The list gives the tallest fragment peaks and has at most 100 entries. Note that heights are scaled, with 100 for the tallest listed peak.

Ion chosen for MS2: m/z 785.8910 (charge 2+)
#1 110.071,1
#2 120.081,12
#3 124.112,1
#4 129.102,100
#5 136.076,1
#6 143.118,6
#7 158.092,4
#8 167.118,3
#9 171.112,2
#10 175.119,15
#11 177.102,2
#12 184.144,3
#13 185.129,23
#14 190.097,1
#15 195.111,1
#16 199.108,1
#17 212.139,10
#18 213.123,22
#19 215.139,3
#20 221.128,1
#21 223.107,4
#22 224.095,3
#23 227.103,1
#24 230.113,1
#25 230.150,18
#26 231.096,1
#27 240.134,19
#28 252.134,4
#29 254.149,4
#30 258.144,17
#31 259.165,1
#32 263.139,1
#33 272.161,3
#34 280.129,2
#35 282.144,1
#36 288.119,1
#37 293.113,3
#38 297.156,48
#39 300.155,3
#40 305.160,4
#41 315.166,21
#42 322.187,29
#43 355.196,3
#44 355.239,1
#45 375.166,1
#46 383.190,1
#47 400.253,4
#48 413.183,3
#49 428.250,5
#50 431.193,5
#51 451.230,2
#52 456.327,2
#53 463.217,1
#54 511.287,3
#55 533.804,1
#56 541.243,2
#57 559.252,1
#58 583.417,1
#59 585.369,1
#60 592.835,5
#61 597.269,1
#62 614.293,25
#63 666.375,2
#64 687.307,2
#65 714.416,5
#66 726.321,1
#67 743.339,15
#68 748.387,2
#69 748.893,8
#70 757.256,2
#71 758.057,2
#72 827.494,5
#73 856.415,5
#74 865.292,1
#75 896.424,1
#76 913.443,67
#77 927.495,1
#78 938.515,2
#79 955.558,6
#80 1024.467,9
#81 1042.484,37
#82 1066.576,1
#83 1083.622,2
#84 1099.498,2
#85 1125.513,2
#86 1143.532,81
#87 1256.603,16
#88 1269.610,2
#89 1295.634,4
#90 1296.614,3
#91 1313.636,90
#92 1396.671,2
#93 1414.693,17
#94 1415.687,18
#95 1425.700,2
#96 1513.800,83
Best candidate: [+57.0215]-VTGLTEGLEYEFR, moderate
Assigned peaks: y1 at 175.119 | y2 at 322.187 | y3 at 451.230 | y4 at 614.293 | y5 at 743.339 | y6 at 856.415 | y7 at 913.443 | y8 at 1042.484 | y9 at 1143.532 | y11 at 1313.636 | y12 at 1414.693 | b2 at 258.144 | b3 at 315.166 | b4 at 428.250 | b12 at 1396.671 | y1-NH3 at 158.092 | y2-NH3 at 305.160 | y4-NH3 at 597.269 | y8-H2O at 1024.467 | y9-H2O at 1125.513 | y11-H2O at 1295.634 | y11-NH3 at 1296.614 | b2-H2O at 240.134 | b3-H2O at 297.156 | b5-H2O at 511.287 | a1 at 129.102 | a2 at 230.150 | a4 at 400.253 | int(GL-CO) at 143.118 | int(GL) at 171.112 | int(LT) at 215.139 | int(TE) at 231.096 | int(TGL-H2O) at 254.149 | int(TGL) at 272.161 | int(EGL-H2O) at 282.144 | int(TEG) at 288.119 | int(EY) at 293.113 | int(EGL) at 300.155 | int(GLEY) at 463.217 | F immonium at 120.081 | Y immonium at 136.076 | y12 iso1 at 1415.687

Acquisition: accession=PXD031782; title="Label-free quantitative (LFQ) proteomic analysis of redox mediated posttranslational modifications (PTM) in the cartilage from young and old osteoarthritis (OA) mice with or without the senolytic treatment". Species: Mus musculus. Sample details: strain: C57BL/6; material: knee joint cartilage; health: osteoarthritis (anterior cruciate ligament transection). Enzyme used for proteolysis: trypsin. Data acquired on Q Exactive HF.